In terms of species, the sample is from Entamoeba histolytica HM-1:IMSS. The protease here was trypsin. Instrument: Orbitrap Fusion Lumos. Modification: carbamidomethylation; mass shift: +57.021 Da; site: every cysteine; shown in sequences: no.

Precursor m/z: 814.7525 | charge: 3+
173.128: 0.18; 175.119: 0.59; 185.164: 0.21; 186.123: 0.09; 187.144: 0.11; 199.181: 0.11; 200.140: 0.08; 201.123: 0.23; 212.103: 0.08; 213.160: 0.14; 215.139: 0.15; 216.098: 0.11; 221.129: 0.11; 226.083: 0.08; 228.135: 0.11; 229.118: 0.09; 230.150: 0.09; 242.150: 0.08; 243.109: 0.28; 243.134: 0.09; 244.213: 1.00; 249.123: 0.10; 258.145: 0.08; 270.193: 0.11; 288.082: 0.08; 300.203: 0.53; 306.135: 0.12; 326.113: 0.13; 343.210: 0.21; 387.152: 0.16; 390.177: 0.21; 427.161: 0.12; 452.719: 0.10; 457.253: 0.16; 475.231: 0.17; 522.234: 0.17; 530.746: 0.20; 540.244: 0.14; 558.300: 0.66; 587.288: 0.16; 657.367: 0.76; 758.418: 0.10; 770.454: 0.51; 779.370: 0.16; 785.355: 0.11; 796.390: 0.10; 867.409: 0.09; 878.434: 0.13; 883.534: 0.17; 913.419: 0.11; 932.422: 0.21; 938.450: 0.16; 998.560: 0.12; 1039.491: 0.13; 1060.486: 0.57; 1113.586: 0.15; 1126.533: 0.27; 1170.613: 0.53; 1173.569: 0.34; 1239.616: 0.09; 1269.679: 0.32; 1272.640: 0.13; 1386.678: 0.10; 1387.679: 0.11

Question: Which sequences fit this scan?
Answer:
* FTVEHGNFQIVGDDLLVTNPAR (prob. 99%)

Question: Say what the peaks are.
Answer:
| m/z | ion |
|---|---|
| 657.37 | y6 |
| 558.30 | y5 |
| 175.12 | y1 |
| 1060.49 | b9 |
| 1170.61 | y11 |
| 770.45 | y7 |
| 1173.57 | b10 |
| 1269.68 | y12 |
| 201.12 | internal-TV |
| 185.16 | internal-IV-CO |
| 343.21 | y3 |
| 932.42 | b8 |
| 530.75 | b9 2+ |
| 173.13 | internal-TV-CO |
| 883.53 | y8 |
| 522.23 | b9-NH3 2+ |
| 387.15 | internal-VGDD |
| 587.29 | b10 2+ |
| 457.25 | y4 |
| 1113.59 | y10 |
| 213.16 | internal-IV |
| 1272.64 | b11 |
| 998.56 | y9 |
| 785.36 | b7 |
| 221.13 | a2 |
| 216.10 | internal-TN |
| 249.12 | b2 |
| 229.12 | internal-VE |
| 288.08 | internal-GDD |
| 242.15 | internal-QI |
| 212.10 | internal-NP |
Probably mixed in: NQFISTAAYLGQCR, 2+, precursor 814.90. Ions: b2 243.11, b3 390.18, y7 867.41, y8 938.45, y10 1126.53, y11 1239.62, y12 1386.68